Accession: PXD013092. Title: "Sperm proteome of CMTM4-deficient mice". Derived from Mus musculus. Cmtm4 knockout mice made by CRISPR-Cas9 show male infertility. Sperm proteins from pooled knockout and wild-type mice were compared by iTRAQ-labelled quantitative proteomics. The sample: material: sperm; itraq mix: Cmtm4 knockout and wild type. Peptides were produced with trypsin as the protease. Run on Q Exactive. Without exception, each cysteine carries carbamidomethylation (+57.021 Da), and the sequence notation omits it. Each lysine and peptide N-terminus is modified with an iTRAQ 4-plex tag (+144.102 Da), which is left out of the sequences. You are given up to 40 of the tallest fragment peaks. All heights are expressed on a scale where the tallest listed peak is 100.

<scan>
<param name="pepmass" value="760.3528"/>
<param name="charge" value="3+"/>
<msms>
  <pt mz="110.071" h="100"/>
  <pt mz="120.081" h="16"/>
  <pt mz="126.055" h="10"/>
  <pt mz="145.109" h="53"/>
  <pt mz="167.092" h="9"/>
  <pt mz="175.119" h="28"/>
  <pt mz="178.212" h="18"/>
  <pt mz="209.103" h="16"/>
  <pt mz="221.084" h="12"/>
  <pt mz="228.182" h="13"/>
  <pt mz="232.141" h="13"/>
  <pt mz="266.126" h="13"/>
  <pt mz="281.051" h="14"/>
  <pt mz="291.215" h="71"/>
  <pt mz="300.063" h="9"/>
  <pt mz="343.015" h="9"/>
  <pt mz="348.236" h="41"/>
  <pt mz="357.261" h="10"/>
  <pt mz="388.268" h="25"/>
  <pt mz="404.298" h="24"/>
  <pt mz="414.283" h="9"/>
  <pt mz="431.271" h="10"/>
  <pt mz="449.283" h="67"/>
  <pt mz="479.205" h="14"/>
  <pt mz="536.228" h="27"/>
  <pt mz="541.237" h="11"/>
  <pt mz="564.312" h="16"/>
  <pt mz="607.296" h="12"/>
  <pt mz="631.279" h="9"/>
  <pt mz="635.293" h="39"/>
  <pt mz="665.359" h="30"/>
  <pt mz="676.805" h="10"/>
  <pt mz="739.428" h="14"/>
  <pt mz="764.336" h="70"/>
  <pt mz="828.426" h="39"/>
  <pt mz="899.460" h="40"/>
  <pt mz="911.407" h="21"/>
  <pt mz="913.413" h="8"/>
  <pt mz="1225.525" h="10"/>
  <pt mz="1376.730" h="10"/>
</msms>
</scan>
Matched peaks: 291.215 = y1; 348.236 = y2; 449.283 = y3; 564.312 = y4; 665.359 = y5; 828.426 = y6; 899.460 = y7; 232.141 = b1; 479.205 = b3; 536.228 = b4; 635.293 = b5; 764.336 = b6; 911.407 = b7; 431.271 = y3-H2O; 1225.525 = b11-H2O; 607.296 = a5; 209.103 = int. HA; 266.126 = int. GHA; 110.071 = imm. H; 120.081 = imm. F; 145.109 = tag ion
What it could be:
* SCSGVEFSTSGHAYTDTGK | 99%
Modifications: only the fixed ones | Calculated monoisotopic mass: 2278.0416 Da | Precursor mass error: -2.2 ppm | Explained intensity: 74% | Cleavages seen: 13 of 18 | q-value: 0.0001 | From protein: Non-selective voltage-gated ion channel VDAC3 (Vdac3, Q60931) | Location: 35-53 | Species: Mus musculus | Observed mass: 2278.037 Da | Stretches of unproven order: C2-S3, S8-H12